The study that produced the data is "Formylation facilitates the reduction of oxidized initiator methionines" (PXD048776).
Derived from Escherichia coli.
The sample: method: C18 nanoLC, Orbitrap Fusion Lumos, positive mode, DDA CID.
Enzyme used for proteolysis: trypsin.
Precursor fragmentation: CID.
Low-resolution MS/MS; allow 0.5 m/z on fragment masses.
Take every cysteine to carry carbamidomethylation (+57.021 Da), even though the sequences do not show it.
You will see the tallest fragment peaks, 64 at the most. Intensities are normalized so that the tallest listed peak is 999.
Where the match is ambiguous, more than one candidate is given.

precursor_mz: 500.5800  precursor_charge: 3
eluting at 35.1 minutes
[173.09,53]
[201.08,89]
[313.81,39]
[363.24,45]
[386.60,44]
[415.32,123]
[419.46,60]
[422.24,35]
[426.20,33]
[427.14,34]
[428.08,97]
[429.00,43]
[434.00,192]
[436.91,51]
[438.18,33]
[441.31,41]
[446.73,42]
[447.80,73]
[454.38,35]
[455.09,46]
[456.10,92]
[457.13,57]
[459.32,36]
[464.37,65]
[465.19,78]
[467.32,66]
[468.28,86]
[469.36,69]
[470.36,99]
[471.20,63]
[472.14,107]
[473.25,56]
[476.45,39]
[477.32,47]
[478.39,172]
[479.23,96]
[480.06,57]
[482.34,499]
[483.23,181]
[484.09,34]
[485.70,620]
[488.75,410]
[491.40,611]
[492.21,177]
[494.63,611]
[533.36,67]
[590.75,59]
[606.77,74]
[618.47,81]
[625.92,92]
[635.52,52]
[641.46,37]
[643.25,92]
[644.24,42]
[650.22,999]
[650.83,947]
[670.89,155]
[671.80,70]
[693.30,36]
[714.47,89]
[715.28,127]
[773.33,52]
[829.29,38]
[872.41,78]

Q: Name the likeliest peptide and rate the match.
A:
#1 AESM(ox)NLLVAEHNR - 0.99

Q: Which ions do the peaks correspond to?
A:
426.20	y3
363.24	y6(2+)
476.45	y8(2+)
533.36	y9(2+)
650.22	y11(2+)
434.00	y11(3+)
715.28	y12(2+)
201.08	b2
173.09	a2
494.63	parent-18(3+)